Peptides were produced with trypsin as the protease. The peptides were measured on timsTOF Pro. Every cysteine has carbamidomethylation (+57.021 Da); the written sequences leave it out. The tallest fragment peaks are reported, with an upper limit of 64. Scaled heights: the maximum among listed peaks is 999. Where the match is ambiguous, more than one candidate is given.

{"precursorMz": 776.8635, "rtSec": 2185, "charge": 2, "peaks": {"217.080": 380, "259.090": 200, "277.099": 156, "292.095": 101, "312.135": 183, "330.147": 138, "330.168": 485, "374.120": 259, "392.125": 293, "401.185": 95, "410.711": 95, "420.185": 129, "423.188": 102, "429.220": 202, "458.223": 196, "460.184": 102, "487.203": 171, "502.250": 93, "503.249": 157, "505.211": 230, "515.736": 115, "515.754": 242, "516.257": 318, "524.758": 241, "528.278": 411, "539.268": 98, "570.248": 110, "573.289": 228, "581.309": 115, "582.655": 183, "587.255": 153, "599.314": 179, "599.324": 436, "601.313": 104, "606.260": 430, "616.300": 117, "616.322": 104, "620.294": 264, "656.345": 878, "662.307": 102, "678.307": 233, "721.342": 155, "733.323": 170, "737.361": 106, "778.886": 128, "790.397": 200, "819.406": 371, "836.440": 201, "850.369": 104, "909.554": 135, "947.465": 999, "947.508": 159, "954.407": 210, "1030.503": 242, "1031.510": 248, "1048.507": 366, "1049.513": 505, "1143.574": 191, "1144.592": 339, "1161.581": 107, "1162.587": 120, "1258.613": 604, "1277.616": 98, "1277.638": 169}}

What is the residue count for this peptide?
Length: 14 residues.

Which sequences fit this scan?
VPMTVAGYQTLDEE
Certainty: confident, 99%

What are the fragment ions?
259.090 (y2-H2O+), 277.099 (y2+), 312.135 (int PMT-H2O), 330.147 (int PMT), 330.168 (int TLD), 374.120 (y3-H2O+), 392.125 (y3+), 420.185 (int AGYQ), 429.220 (b4+), 458.223 (int QTLD), 487.203 (y4-H2O+), 505.211 (y4+), 528.278 (b5+), 581.309 (b6-H2O+), 599.324 (b6+), 606.260 (y5+), 656.345 (b7+), 819.406 (b8+), 947.465 (b9+), 954.407 (y8+), 1030.503 (b10-H2O+), 1031.510 (b10-H2O+ M+1), 1048.507 (b10+), 1143.574 (b11-H2O+), 1144.592 (b11-NH3+), 1161.581 (b11+), 1162.587 (b11+ M+1), 1258.613 (b12-H2O+)

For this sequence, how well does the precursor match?
Theoretical m/z 776.8636; mass error -0.1 ppm.

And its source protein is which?
Transcription elongation factor GreA (greA, B8H1V7), residues 4 to 17.